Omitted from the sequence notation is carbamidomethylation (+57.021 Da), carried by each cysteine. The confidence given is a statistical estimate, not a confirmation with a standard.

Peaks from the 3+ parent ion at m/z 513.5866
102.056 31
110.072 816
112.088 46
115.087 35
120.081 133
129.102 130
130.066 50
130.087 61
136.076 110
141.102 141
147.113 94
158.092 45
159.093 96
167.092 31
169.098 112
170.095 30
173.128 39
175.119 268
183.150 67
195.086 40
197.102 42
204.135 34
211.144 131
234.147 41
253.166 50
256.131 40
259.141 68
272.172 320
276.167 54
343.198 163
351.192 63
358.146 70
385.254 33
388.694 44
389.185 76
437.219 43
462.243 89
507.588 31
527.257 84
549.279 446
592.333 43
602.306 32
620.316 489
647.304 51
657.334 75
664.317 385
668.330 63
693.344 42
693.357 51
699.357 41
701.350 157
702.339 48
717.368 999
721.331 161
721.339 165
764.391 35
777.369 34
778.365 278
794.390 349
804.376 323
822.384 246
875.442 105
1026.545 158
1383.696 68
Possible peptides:
  HGRPTDGTPASWTR (very strong)
Modifications: none | Molecular formula: C65H99N23O21 | Theoretical neutral mass: 1537.7386 Da | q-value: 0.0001 | Protein: H/ACA ribonucleoprotein complex subunit DKC1 (Dkc1, P40615) | Protein positions: 402-415 | Species: Rattus norvegicus
Fragment annotation: 110.072 -> Imm-H, 112.088 -> Imm-R-NH3, 141.102 -> int. PA-CO, 158.092 -> y1-NH3, 159.093 -> Imm-W, 167.092 -> a2, 169.098 -> int. PA, 175.119 -> y1, 195.086 -> b2, 256.131 -> int. GTP, 259.141 -> y2-NH3, 276.167 -> y2, 351.192 -> b3, 462.243 -> y3, 507.588 -> prec-H2O³⁺, 549.279 -> b5, 602.306 -> y5-H2O, 620.316 -> y5, 664.317 -> b6, 693.344 -> a7, 699.357 -> y6-H2O, 701.350 -> y13²⁺, 717.368 -> y6, 721.339 -> b7, 794.390 -> a8, 804.376 -> b8-H2O, 822.384 -> b8, 875.442 -> y8, 1383.696 -> y13-H2O

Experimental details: Species sampled: Rattus norvegicus. Proteins were digested with trypsin. Mass spectrometer: Q Exactive HF-X. Fragment m/z values are singly charged equivalents where a charge could be assigned, and as recorded otherwise.